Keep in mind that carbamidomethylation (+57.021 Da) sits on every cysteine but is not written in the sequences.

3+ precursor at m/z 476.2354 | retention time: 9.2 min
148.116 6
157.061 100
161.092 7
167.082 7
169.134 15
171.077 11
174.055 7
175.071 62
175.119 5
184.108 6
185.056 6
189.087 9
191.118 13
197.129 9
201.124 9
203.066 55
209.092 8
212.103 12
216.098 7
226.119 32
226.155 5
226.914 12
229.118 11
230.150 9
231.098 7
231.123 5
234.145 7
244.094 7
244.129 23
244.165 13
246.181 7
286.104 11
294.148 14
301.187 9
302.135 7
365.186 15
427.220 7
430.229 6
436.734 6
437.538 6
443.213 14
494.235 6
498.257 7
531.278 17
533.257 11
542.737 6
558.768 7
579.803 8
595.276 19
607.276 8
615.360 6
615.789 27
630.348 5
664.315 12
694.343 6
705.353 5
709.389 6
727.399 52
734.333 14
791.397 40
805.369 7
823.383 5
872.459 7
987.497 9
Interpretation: VPNEDEQTRNPK
Assignment confidence: 99%
Elemental formula: C58H95N19O23; Theoretical neutral mass: 1425.6848 Da; Intensity explained: 16%; Cleavages seen: 6 of 11; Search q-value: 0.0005; Neutral mass: 1425.684 Da
Assigned peaks:
148.116 6 none
157.061 100 none
161.092 7 none
167.082 7 none
169.134 15 a2
171.077 11 none
174.055 7 none
175.071 62 none
175.119 5 none
184.108 6 none
185.056 6 none
189.087 9 none
191.118 13 none
197.129 9 b2
201.124 9 none
203.066 55 none
209.092 8 none
212.103 12 none
216.098 7 none
226.119 32 none
226.155 5 y2-H2O
226.914 12 none
229.118 11 none
230.150 9 none
231.098 7 none
231.123 5 none
234.145 7 none
244.094 7 none
244.129 23 none
244.165 13 y2
246.181 7 none
286.104 11 none
294.148 14 b3-NH3
301.187 9 none
302.135 7 none
365.186 15 none
427.220 7 none
430.229 6 none
436.734 6 y7 2+
437.538 6 none
443.213 14 y11 3+
494.235 6 none
498.257 7 none
531.278 17 none
533.257 11 none
542.737 6 none
558.768 7 y9 2+
579.803 8 none
595.276 19 none
607.276 8 y10-NH3 2+
615.360 6 y5
615.789 27 y10 2+
630.348 5 none
664.315 12 y11 2+
694.343 6 none
705.353 5 none
709.389 6 none
727.399 52 none
734.333 14 none
791.397 40 none
805.369 7 none
823.383 5 none
872.459 7 y7
987.497 9 none

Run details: Enzyme: trypsin. Instrument = Orbitrap Exploris 480; fragmentation = HCD.